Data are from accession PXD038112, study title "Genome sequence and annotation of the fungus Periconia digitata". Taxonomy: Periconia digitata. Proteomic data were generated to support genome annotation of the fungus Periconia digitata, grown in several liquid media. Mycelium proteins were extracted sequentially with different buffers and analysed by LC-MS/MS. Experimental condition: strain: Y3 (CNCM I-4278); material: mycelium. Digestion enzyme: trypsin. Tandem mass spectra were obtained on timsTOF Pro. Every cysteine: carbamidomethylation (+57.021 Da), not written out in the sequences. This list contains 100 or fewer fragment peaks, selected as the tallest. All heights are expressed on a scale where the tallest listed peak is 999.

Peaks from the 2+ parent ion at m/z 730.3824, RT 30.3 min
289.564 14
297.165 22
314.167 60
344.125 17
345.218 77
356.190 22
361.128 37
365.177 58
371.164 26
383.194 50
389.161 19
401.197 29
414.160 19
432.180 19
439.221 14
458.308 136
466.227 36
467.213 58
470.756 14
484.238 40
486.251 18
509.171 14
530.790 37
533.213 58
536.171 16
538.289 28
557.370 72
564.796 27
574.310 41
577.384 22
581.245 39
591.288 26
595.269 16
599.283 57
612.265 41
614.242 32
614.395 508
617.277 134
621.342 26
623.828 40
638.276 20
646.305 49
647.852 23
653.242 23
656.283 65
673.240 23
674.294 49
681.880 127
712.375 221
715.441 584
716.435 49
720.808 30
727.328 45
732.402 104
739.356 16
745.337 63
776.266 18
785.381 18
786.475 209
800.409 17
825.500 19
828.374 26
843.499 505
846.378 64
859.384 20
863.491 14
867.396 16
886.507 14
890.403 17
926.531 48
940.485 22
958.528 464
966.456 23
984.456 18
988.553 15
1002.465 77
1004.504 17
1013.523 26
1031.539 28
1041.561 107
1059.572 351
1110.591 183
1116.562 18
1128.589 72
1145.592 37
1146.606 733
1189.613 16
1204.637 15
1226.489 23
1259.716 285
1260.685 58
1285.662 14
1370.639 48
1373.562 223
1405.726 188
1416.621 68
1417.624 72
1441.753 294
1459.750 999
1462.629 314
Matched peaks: {"b3": 314.17, "y3": 345.22, "b4-H2O": 383.19, "b4": 401.20, "y4": 458.31, "y10-H2O(2+)": 470.76, "b5-H2O": 484.24, "y5": 557.37, "y12-H2O(2+)": 564.80, "y6": 614.40, "b6": 617.28, "y13-H2O(2+)": 621.34, "b7-H2O": 656.28, "b7": 674.29, "y7": 715.44, "b8-H2O": 727.33, "b8": 745.34, "y8": 786.48, "y9-H2O": 825.50, "b9-H2O": 828.37, "y9": 843.50, "b9": 846.38, "y10": 958.53, "b11-H2O": 984.46, "b11": 1002.47, "y11-H2O": 1041.56, "y11": 1059.57, "y12-H2O": 1128.59, "y12": 1146.61, "b14": 1285.66}
Call: EALSTDGATGVLGIR
Reliability: 0.99
Lower-ranked matches: n/a
Molecular formula: C61H106N18O23
Explained intensity: 50%
Taxon: Periconia digitata